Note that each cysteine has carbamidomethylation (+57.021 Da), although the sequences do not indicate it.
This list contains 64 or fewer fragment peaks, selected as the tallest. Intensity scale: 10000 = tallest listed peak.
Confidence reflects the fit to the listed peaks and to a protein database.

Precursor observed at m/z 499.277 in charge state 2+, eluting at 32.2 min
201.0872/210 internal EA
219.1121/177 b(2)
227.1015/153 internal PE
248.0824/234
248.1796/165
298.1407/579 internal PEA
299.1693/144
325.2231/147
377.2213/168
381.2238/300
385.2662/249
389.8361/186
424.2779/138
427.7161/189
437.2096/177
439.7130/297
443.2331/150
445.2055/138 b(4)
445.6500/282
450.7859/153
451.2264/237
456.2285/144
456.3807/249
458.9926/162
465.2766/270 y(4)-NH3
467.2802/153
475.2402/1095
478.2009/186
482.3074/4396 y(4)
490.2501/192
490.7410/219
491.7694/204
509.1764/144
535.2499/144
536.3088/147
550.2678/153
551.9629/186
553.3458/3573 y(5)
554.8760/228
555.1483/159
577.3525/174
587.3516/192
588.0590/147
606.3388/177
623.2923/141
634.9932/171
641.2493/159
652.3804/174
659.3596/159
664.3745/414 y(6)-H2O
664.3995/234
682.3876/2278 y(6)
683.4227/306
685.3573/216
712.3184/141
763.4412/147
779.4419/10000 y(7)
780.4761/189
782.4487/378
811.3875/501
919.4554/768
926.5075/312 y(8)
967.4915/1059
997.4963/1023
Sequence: AFPEAPPLR 99%
Modifications: none
Chemical formula: C47H72N12O12
Theoretical neutral mass: 996.5393 Da
Intensity explained: 63%
Bonds covered: 5 of 8
Taxon: Caulobacter vibrioides
Precursor neutral mass: 996.539 Da
Order taken from the database: P6-R9

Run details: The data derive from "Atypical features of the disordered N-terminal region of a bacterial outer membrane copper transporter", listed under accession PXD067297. Sample species: Caulobacter vibrioides NA1000. Experimental condition: strain: NA1000; medium: PYE. Proteins were cut into peptides with trypsin. Which instrument? timsTOF Pro.